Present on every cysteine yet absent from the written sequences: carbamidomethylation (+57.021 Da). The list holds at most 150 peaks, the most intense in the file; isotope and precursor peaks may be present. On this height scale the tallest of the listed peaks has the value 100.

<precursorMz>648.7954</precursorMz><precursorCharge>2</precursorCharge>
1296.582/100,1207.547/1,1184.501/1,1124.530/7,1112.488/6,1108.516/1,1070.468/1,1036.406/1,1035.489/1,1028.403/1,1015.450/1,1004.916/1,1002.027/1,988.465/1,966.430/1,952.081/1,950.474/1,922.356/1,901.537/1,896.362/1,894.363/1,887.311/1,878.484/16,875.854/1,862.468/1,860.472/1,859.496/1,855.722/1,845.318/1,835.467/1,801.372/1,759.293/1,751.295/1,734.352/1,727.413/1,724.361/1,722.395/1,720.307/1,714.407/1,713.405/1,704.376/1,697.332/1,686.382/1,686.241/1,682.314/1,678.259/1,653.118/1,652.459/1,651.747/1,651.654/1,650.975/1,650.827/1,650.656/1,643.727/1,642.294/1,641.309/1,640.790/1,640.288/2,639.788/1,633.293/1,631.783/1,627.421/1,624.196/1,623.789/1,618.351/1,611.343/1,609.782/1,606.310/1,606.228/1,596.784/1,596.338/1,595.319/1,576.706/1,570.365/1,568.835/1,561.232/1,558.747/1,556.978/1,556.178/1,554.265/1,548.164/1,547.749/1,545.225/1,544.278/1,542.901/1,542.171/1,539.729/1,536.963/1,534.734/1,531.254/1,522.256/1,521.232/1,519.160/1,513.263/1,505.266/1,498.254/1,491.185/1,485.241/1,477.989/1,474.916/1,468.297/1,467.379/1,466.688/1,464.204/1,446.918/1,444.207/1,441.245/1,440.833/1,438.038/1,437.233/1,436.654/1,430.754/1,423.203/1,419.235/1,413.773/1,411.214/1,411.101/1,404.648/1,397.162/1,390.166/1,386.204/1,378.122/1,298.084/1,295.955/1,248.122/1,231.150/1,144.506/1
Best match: GDEDREGYISR (very likely)
Monoisotopic mass: 1295.5742 Da
Cleavages seen: 6 of 10
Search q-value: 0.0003
Protein's organism: Flavobacterium johnsoniae
Measured neutral mass: 1295.576 Da
Order not fixed by the main ion series: G1-D2, D4-R5, I9-R11
Peak assignments:
m/z 1296.582: parent
m/z 1124.530: y9
m/z 640.288: parent-NH3 2+
m/z 724.361: y6
m/z 498.254: y8 2+
m/z 639.788: parent-H2O 2+
m/z 922.356: b8
m/z 894.363: a8
m/z 554.265: y9-NH3 2+
m/z 862.468: y7-H2O
m/z 595.319: y5
m/z 640.790: parent-NH3 2+ M+1
m/z 759.293: b7

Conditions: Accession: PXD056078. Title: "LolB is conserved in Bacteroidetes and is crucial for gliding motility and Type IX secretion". organism=Flavobacterium johnsoniae. Digestion enzyme: trypsin. The mass spectrometer used for acquisition was timsTOF Pro.